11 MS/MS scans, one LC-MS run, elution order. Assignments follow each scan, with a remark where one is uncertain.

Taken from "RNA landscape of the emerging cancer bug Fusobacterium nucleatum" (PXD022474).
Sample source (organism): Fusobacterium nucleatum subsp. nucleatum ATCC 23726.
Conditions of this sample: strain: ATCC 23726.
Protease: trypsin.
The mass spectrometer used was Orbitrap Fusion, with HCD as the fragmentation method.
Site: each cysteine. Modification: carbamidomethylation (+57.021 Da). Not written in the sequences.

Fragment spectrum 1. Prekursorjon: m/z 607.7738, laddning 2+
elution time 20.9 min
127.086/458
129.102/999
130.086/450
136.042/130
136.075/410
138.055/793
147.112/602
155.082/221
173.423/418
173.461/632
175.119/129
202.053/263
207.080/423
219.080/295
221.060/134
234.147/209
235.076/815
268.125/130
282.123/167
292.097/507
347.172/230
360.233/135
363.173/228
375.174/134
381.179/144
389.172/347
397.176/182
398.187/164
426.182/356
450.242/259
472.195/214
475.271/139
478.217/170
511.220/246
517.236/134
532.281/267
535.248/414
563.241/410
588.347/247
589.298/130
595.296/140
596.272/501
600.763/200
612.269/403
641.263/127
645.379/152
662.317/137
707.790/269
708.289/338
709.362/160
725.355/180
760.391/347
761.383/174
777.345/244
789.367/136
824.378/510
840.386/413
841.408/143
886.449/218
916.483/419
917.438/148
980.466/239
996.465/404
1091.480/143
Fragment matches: 147.112 (y1); 234.147 (y2); 397.176 (y3); 511.220 (y4); 612.269 (y5); 725.355 (y6); 363.173 (y6^2+); 840.386 (y7); 996.465 (y9); 219.080 (b2); 375.174 (b4); 129.102 (y1-H2O); 130.086 (y1-NH3); 563.241 (y10-H2O^2+); 155.082 (b2-CH4SO); 472.195 (b5-H2O)
Best candidate: AM[Oxidation]GVDITNM[Dioxidation]SK (high)
Bond coverage: 8 of 10; Measured neutral mass: 1213.533 Da

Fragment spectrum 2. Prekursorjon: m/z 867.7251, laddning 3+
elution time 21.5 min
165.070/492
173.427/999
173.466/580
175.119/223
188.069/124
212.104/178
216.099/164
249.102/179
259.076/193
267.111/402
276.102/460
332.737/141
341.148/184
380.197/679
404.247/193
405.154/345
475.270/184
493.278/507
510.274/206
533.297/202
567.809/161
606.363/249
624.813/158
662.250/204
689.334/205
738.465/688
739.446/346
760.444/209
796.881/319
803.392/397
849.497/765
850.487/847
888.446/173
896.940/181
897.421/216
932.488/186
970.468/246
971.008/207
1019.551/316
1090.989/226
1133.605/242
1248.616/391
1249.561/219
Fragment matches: 404.247 (y3); 533.297 (y4); 1019.551 (y9); 510.274 (y9^2+); 1133.605 (y10); 1248.616 (y11); 624.813 (y11^2+); 689.334 (y12^2+); 796.881 (y14^2+); 896.940 (y16^2+); 970.468 (y17^2+); 276.102 (b2); 405.154 (b3); 662.250 (b5); 212.104 (b2-CH4SO); 259.076 (b2-NH3); 341.148 (b3-CH4SO)
Best candidate: M[Oxidation]QEQEFSLSQEN[Deamidated]NSGDKVEKEK (low); or M[Oxidation]QEQEFSLSQENN[Deamidated]SGDKVEKEK (very low)
Measured neutral mass: 2600.153 Da

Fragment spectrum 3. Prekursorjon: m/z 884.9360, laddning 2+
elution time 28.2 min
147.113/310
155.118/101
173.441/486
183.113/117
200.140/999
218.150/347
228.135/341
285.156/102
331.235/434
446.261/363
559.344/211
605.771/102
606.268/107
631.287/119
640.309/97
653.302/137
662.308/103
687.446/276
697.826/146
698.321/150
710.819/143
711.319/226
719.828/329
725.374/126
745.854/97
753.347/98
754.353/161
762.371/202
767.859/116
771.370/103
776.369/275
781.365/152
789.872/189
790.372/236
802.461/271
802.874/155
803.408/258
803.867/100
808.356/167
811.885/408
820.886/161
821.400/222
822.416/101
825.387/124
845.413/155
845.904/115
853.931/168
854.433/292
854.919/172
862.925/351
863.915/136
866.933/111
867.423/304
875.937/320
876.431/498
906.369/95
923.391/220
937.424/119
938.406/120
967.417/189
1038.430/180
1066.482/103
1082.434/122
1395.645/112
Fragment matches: 147.113 (y1); 218.150 (y2); 331.235 (y3); 446.261 (y4); 559.344 (y5); 687.446 (y6); 802.461 (y7); 771.370 (y14^2+); 228.135 (b2); 285.156 (b3); 967.417 (b9); 1082.434 (b10); 605.771 (b11^2+); 662.308 (b12^2+); 719.828 (b13^2+); 776.369 (b14^2+); 811.885 (b15^2+); 1066.482 (y9-H2O); 640.309 (y11-NH3^2+); 762.371 (y14-H2O^2+); 653.302 (b12-H2O^2+); 710.819 (b13-H2O^2+); 711.319 (b13-NH3^2+); 767.859 (b14-NH3^2+); 802.874 (b15-H2O^2+); 200.140 (a2); 875.937 (p-H2O^2+); 876.431 (p-NH3^2+); 606.268 (b11^2+ 13C)
Best candidate: NIGTSLVEDDKLDLAK with a calcium ion in place of two protons (+37.947 Da) (unlocalised) (high)
Measured neutral mass: 1767.857 Da

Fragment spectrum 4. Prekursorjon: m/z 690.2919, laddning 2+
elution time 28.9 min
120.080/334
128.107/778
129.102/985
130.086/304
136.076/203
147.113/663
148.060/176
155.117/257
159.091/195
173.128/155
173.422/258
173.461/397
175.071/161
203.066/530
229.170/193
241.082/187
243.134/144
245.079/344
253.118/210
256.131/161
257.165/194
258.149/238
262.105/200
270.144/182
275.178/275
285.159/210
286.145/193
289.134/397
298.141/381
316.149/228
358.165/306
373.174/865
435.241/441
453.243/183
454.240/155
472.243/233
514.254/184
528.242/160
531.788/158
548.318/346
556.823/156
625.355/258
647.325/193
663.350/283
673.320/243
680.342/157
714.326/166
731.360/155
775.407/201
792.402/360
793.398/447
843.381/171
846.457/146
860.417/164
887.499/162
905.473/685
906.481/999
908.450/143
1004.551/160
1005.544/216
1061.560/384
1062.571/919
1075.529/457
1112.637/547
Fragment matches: 148.060 (y1); 262.105 (y2); 731.360 (b5); 245.079 (y2-NH3); 285.159 (b2-NH3); 528.242 (b4-NH3); 714.326 (b5-NH3); 843.381 (b6-NH3); 120.080 (immonium F); 159.091 (immonium W)
Best candidate: [Delta:H(2)C(2)]-FKENWEEENE (very low)
Measured neutral mass: 1378.569 Da

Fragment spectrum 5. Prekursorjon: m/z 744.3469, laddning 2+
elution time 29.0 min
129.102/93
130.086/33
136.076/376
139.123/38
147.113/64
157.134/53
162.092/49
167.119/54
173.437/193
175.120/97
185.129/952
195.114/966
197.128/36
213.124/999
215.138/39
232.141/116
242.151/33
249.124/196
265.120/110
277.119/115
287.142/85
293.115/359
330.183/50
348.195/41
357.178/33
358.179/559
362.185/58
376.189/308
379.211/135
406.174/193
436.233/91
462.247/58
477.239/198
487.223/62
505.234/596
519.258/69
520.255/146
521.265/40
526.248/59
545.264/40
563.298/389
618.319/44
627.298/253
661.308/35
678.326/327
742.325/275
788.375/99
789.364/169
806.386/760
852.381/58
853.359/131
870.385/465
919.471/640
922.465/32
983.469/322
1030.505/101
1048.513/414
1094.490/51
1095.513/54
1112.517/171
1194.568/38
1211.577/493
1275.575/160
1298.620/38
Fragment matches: 175.120 (y1); 232.141 (y2); 379.211 (y3); 526.248 (y4); 627.298 (y5); 742.325 (y6); 870.385 (y7); 983.469 (y8); 1112.517 (y9); 1275.575 (y10); 213.124 (b2); 376.189 (b3); 505.234 (b4); 618.319 (b5); 362.185 (y3-NH3); 462.247 (y4-CH4SO); 563.298 (y5-CH4SO); 678.326 (y6-CH4SO); 806.386 (y7-CH4SO); 852.381 (y7-H2O); 853.359 (y7-NH3); 919.471 (y8-CH4SO); 1048.513 (y9-CH4SO); 1211.577 (y10-CH4SO); 1298.620 (y11-CH4SO); 195.114 (b2-H2O); 358.179 (b3-H2O); 487.223 (b4-H2O); 185.129 (a2); 348.195 (a3); 477.239 (a4); 242.151 (IQ internal); 265.120 (YE-CO internal); 293.115 (YE internal); 357.178 (IQD internal); 136.076 (immonium Y)
Best candidate: [Delta:H(2)C(2)]-VSYEIQDTM[Oxidation]FGR (high)
Bond coverage: 10 of 11; Measured neutral mass: 1486.679 Da

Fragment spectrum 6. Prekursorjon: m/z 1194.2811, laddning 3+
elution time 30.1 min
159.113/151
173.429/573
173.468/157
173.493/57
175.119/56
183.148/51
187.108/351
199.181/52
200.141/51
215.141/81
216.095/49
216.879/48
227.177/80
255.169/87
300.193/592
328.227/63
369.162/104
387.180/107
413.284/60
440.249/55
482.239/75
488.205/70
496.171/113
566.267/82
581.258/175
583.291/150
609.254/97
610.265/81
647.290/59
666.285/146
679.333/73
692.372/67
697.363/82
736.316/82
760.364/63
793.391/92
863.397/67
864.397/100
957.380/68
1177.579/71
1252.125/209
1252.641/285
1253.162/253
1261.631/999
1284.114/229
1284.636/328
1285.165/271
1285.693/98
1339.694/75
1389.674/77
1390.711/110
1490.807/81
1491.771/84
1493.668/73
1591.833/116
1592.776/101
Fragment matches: 175.119 (y1); 793.391 (y6); 1261.631 (y11); 1591.833 (y14); 187.108 (b2); 300.193 (b3); 159.113 (a2)
Best candidate: SVIITGNN[Deamidated]TIPTSTIM[Oxidation]SELTTKPGSVQNYNNLR (very low); or SVIITGNNTIPTSTIM[Oxidation]SELTTKPGSVQNYNNLR selected as M+1 (very low); or SVIITGN[Deamidated]NTIPTSTIM[Oxidation]SELTTKPGSVQNYNNLR (very low)
Measured neutral mass: 3579.821 Da

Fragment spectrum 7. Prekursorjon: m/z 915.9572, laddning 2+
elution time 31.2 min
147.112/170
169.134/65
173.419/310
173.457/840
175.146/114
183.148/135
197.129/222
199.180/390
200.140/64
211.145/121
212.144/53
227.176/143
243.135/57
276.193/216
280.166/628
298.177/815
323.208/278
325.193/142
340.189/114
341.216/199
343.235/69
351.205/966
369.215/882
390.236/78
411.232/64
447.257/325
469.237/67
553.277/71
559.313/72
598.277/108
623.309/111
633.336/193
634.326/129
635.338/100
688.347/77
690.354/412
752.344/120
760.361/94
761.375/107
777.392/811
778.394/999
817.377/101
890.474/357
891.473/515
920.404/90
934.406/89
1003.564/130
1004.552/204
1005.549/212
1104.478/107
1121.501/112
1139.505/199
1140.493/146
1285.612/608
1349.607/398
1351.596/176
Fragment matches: 147.112 (y1); 623.309 (y5); 752.344 (y6); 1349.607 (y11); 197.129 (b2); 298.177 (b3); 369.215 (b4); 559.313 (y5-CH4SO); 688.347 (y6-CH4SO); 1285.612 (y11-CH4SO); 280.166 (b3-H2O); 351.205 (b4-H2O); 169.134 (a2); 341.216 (a4); 340.189 (PLE internal)
Best candidate: [Delta:H(2)C(2)]-IGTALPLEEEETM[Oxidation]EVK (low)
Measured neutral mass: 1829.900 Da

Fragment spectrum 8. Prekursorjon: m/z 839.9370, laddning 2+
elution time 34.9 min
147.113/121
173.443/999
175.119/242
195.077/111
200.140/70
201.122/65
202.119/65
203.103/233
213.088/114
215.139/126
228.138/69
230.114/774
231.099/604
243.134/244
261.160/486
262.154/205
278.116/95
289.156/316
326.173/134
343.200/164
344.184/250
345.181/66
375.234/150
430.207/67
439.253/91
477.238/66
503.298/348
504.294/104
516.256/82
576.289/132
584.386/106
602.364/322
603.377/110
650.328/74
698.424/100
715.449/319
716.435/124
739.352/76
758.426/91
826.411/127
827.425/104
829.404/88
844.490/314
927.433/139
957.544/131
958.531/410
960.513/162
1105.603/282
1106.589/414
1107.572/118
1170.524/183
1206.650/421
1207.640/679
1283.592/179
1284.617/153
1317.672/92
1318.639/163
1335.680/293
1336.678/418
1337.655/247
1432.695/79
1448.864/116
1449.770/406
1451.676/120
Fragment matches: 175.119 (y1); 262.154 (y2); 375.234 (y3); 503.298 (y4); 602.364 (y5); 715.449 (y6); 844.490 (y7); 958.531 (y8); 1105.603 (y9); 1206.650 (y10); 1335.680 (y11); 231.099 (b2); 344.184 (b3); 698.424 (y6-NH3); 1317.672 (y11-H2O); 213.088 (b2-H2O); 326.173 (b3-H2O); 203.103 (a2); 1336.678 (y11 13C)
Best candidate: TQ[Deamidated]LETFNELVQLSR (very low); or TQLETFN[Deamidated]ELVQLSR (very low)
Measured neutral mass: 1677.859 Da

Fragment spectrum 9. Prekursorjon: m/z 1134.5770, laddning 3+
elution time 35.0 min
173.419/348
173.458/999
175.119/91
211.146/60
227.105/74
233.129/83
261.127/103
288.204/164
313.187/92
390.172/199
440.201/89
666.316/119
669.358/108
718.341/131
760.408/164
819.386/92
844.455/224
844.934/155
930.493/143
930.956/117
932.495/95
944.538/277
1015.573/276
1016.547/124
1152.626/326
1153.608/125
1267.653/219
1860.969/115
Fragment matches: 175.119 (y1); 288.204 (y2); 760.408 (y6); 944.538 (y8); 1015.573 (y9); 1152.626 (y10); 1267.653 (y11); 313.187 (b4); 669.358 (b8)
Best candidate: AALGAEGVGKDITM[Oxidation]IVGN[Deamidated]GYTVDHAAITLEELR (high)
Bond coverage: 9 of 32; Measured neutral mass: 3400.709 Da

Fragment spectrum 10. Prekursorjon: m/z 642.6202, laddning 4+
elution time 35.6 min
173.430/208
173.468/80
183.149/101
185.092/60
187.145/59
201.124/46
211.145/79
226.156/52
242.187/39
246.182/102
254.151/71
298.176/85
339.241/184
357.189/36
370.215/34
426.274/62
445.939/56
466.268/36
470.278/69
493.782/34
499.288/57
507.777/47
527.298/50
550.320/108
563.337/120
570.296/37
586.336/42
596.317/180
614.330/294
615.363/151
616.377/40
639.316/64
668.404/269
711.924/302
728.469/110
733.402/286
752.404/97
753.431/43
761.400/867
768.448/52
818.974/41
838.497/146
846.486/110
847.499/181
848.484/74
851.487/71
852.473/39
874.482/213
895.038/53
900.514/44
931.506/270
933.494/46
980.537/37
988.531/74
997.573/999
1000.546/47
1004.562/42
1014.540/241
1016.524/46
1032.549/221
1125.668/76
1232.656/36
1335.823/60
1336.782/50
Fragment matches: 246.182 (y2); 728.469 (y7); 900.514 (y9); 997.573 (y10); 499.288 (y10^2+); 1125.668 (y11); 563.337 (y11^2+); 1335.823 (y13); 668.404 (y13^2+); 445.939 (y13^3+); 711.924 (y14^2+); 818.974 (y16^2+); 847.499 (y17^2+); 357.189 (b3); 470.278 (b4); 527.298 (b5); 614.330 (b6); 761.400 (b7); 874.482 (b8); 931.506 (b9); 1032.549 (b10); 1232.656 (b12); 980.537 (y10-NH3); 838.497 (y17-H2O^2+); 895.038 (y18-H2O^2+); 596.317 (b6-H2O); 1014.540 (b10-H2O); 507.777 (b10-H2O^2+); 586.336 (a6); 733.402 (a7); 846.486 (a8); 1004.562 (a10); 183.149 (PL-CO internal); 185.092 (SP internal); 201.124 (LS internal); 211.145 (PL internal); 226.156 (KP internal); 242.187 (LK internal); 298.176 (LSP internal); 339.241 (PLK internal); 426.274 (SPLK internal)
Best candidate: [Acetyl]-RSAIGSFLGTLSPLKPGDLGAQIVK (moderate)
Measured neutral mass: 2566.452 Da

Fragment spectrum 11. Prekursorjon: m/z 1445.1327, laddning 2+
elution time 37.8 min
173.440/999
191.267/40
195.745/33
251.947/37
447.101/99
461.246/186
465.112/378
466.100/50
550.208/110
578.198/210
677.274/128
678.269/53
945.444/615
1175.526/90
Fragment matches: 461.246 (y5); 945.444 (y11); 1175.526 (y13); 465.112 (b3); 578.198 (b4); 677.274 (b5); 447.101 (b3-H2O)
Best candidate: [Acetyl]-M[Oxidation]CDLVLDGGFGAFCLTEPGAGSDASAGR (low)
Measured neutral mass: 2888.251 Da